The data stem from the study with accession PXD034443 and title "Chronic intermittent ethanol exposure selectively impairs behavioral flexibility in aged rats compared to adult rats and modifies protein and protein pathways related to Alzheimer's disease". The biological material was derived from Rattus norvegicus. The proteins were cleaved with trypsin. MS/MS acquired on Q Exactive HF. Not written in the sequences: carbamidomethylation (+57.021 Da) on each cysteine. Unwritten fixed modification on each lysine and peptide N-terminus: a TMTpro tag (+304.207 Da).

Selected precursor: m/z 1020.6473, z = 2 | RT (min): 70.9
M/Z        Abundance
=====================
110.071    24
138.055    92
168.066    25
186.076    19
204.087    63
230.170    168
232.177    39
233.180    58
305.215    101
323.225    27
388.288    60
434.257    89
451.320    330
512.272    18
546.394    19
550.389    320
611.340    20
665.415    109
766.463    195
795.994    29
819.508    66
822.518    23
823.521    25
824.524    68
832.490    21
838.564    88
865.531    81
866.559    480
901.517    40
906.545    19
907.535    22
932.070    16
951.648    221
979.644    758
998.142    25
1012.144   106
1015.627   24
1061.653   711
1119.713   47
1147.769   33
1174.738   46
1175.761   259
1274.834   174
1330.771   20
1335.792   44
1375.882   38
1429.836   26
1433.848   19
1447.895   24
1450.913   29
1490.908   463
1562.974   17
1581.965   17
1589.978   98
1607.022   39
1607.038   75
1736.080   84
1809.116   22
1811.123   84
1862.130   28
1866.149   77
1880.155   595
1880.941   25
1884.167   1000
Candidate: EKIPVVTDVK - almost certain, 99%
Modified residues: only the fixed ones
Formula: C75[13C]21H165N15[15N]6O25
Calculated mass: 2039.2812 Da
Precursor mass error: -0.6 ppm
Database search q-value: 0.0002
Protein match: Amino acid transporter (Slc1a4, A6JQ21)
Position in protein: 207-216
Organism: Rattus norvegicus
Fragment ions:
305.215 intact tag
434.257 b1
451.320 y1
512.272 internal PVVTD
546.394 internal KI
550.389 y2
611.340 internal PVVTDV
665.415 y3
766.463 y4
838.564 a2
865.531 y5
866.559 b2
951.648 a3
979.644 b3
1012.144 parent-NH3^2
1061.653 y7
1147.769 a5
1174.738 y8
1175.761 b5
1274.834 b6
1375.882 b7
1490.908 b8
1589.978 b9
1607.038 y9